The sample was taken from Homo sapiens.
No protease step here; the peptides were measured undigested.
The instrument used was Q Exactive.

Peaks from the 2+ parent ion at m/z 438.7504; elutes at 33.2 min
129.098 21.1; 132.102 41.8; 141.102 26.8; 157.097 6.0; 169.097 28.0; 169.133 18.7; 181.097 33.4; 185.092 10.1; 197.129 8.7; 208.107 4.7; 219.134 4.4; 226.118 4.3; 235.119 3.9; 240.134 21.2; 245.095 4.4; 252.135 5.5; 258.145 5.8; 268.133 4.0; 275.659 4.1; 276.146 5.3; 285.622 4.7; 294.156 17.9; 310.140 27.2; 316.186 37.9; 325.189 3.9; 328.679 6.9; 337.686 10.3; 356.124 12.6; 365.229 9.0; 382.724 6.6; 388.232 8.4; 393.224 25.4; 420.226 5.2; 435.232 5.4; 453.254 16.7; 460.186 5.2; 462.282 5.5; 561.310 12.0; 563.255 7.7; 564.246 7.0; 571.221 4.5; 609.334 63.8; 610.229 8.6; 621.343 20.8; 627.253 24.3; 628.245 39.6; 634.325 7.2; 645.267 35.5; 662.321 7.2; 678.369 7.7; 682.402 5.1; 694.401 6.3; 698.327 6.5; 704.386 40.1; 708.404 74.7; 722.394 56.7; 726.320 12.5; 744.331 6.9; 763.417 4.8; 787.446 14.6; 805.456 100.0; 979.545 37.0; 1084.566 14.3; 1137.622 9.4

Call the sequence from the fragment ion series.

Neutral mass 875.486 Da (precursor m/z 438.7504, 2+).

y series, C-terminal residue first, counted from water plus a proton (19.018):
y1 132.102: +113.084 = L/I
y2 219.134: +87.032 = S
y3 316.186: +97.052 = P
y ion 609.334: +293.148 = perhaps H + R (order unknown)
y ion 708.404: +99.070 = V
y ion 805.456: +97.052 = P
The last y ion falls 71.04 short of MH+, which corresponds to A

b ladder (N-terminus first), start = proton (1.007):
b2 169.097: +168.090 = perhaps A + P (order unknown)
b ion 325.189: +156.092 = perhaps R, or G + V (order unknown)
b ion 561.310: +236.121 = perhaps H + V (order unknown)
Going from the last b ion to the whole peptide (MH+ minus water): 297.17 = unidentified residues

Given the precursor mass, the b ion at 325.189 and the y ion at 609.334 break bonds that are 57.02 apart: G

Together the steps give APVG[236.121 Da]PSL, with each open stretch written as its mass. L = Leu or Ile.

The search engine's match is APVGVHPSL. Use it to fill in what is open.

VH accounts for the 236.121 gap (calc. 236.127).
Its calculated mass is 875.487 Da, and the precursor gives 875.486.

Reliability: 99%
Fragment ions: y1 = 132.102, y2 = 219.134, y3 = 316.186, y6 = 609.334, y7 = 708.404, y8 = 805.456, b2 = 169.097, b4 = 325.189, b6 = 561.310, y4-H2O = 435.232, y8-H2O = 787.446, a2 = 141.102, int GVH = 294.156, int VGVH = 393.224